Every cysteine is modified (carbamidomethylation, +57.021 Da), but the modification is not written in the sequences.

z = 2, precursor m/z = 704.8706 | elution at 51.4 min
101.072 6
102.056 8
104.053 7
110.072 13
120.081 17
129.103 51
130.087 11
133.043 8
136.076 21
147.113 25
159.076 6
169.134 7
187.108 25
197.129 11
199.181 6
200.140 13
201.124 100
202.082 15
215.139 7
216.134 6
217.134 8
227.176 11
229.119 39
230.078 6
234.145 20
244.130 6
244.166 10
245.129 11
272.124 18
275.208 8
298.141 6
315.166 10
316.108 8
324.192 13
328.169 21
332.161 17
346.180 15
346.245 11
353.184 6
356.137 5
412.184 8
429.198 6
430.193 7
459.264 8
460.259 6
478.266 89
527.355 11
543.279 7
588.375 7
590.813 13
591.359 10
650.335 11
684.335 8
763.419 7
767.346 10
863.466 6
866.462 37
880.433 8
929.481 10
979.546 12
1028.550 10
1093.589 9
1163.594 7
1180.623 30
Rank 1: DISNLYDEIAKK
Probability: 99%
Modifications: none | Molecular formula: C62H101N15O22 | Calculated mass: 1407.7246 Da | Precursor error: +1.5 ppm | Explained intensity: 46% | Protein: Talin-2-like (LOC116304195, A0A6P8IU60) | Position in protein: 1915-1926 | Stretches of unproven order: D1-I2, Y6-D7, E8-I9
Fragment ions: 147.113 y1; 275.208 y2; 346.245 y3; 588.375 y5; 866.462 y7; 979.546 y8; 1093.589 y9; 1180.623 y10; 590.813 y10^2; 229.119 b2; 430.193 b4; 543.279 b5; 129.103 y1-18; 130.087 y1-17; 1163.594 y10-17; 298.141 b3-18; 412.184 b4-18; 201.124 a2; 315.166 int. ISN; 429.198 int. DEIA; 102.056 imm(E); 136.076 imm(Y)
Probable co-eluting peptide: ADAPHFQIIGNDAITDSTVK (3+, m/z 705.02): 650.335 y6; 763.419 y7; 767.346 b7; 880.433 b8

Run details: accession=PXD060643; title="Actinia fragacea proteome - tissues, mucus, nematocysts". Organism(s): Actinia fragacea. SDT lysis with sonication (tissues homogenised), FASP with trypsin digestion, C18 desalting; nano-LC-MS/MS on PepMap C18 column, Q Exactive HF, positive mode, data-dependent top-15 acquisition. Experimental condition: extract: SDT buffer protein extract, trypsin digest. enzyme=trypsin. Fragmentation: HCD; instrument: Q Exactive HF.